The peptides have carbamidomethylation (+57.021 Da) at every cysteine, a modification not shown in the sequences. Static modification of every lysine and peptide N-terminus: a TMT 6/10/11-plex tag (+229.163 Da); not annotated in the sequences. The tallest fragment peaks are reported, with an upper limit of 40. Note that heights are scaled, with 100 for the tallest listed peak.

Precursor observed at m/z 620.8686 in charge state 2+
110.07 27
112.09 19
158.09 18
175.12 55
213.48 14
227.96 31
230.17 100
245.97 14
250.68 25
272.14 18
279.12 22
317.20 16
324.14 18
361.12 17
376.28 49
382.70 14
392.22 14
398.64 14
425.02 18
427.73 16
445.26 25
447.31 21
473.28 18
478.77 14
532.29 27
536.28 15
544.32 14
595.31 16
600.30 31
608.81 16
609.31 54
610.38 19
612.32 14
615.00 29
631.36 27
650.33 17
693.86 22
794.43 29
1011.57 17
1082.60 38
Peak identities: 230.17 -> cleaved tag, 317.20 -> b1, 376.28 -> y1, 445.26 -> b2, 447.31 -> y2, 532.29 -> b3, 610.38 -> y3, 631.36 -> b4, 794.43 -> b5
Best match: SQSVYAK (very strong)
Formula: C50[13C]8H95N11[15N]2O16; Precursor error: -0.2 ppm; Cleavages seen: 6 of 6; From protein: Neurogenic protein big brain (bib, P23645); Residues: 405-411; Measured neutral mass: 1239.723 Da

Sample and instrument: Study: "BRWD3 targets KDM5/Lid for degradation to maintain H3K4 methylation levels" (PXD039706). Taxonomy: Drosophila melanogaster. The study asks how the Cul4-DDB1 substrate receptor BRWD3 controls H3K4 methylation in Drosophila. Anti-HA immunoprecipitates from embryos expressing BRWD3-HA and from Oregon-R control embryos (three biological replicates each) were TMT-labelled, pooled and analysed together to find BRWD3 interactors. The sample: material: embryos; time: 18-24 h after egg laying; extract: anti-HA immunoprecipitation; mixed conditions: BRWD3-HA IP and Oregon-R control IP, 3 replicates each. Proteins were digested with trypsin. The instrument was Orbitrap Fusion, and the fragmentation method was HCD.